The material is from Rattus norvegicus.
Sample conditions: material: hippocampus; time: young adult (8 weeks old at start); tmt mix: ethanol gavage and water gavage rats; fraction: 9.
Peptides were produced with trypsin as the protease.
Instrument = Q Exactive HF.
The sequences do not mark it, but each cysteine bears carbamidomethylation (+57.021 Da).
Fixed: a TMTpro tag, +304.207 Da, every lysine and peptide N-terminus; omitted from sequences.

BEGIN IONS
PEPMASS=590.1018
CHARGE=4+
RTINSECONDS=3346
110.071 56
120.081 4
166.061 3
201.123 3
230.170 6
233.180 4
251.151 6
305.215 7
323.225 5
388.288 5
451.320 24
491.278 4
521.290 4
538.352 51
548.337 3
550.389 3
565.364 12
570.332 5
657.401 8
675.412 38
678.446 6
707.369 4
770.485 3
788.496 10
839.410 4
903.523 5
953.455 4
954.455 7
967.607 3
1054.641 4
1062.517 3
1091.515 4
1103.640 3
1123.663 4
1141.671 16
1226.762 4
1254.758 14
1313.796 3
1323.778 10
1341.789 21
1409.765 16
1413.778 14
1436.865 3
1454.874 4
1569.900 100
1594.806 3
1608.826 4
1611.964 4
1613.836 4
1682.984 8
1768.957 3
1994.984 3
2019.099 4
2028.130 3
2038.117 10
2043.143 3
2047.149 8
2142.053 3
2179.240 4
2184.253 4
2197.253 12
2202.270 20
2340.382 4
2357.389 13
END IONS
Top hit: KTESSLSLDIHSK
Certainty: 99%
Mods: only the fixed ones
Calculated monoisotopic mass: 2356.3784 Da
Mass error: -0.1 ppm
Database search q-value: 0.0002
Observed mass: 2356.378 Da
Fragment ions: 1569.900: b9; 110.071: imm. H; 538.352: y2; 675.412: y3; 451.320: y1; 1341.789: b7; 1141.671: b5; 1254.758: b6; 2357.389: prec; 1323.778: b7-H2O; 788.496: y4; 657.401: y3-H2O; 1682.984: b10; 305.215: whole tag; 251.151: internal IH; 903.523: y5; 1454.874: b8; 1226.762: a6; 1054.641: b4; 1123.663: b5-H2O; 770.485: y4-H2O; 967.607: b3; 1103.640: y7; 1313.796: a7; 1436.865: b8-H2O; 201.123: internal SL